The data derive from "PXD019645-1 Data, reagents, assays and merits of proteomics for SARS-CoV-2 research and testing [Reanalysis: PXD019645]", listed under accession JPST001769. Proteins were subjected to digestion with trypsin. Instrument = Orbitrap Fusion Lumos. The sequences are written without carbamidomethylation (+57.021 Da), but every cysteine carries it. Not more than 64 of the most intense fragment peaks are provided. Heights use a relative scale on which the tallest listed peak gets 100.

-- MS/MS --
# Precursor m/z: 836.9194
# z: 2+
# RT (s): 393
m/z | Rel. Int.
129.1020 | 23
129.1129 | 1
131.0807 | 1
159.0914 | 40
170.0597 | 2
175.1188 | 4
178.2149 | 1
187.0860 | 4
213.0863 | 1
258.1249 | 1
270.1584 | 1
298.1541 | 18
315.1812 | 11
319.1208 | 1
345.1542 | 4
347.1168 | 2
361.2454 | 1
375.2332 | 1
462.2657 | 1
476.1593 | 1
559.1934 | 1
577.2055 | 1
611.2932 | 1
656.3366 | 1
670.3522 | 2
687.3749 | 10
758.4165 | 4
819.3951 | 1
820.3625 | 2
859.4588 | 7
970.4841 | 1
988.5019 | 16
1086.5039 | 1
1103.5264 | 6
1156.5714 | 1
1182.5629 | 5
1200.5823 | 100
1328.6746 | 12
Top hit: SAWKPDETAPQSSLR, 99%
Mods: none; Formula: C72H113N21O25; Precursor mass error: +1.6 ppm; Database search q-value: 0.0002; Measured neutral mass: 1671.824 Da
Annotated peaks: Imm-R at 129.1129; a2+ at 131.0807; Imm-W at 159.0914; y1+ at 175.1188; internal-PD at 213.0863; internal-AW at 258.1249; internal-WK at 315.1812; b3+ at 345.1542; y3+ at 375.2332; y4+ at 462.2657; y6-NH3+ at 670.3522; y6+ at 687.3749; y7+ at 758.4165; y8+ at 859.4588; y9-H2O+ at 970.4841; y9+ at 988.5019; y10-NH3+ at 1086.5039; y10+ at 1103.5264; y11-H2O+ at 1182.5629; y11+ at 1200.5823; y12+ at 1328.6746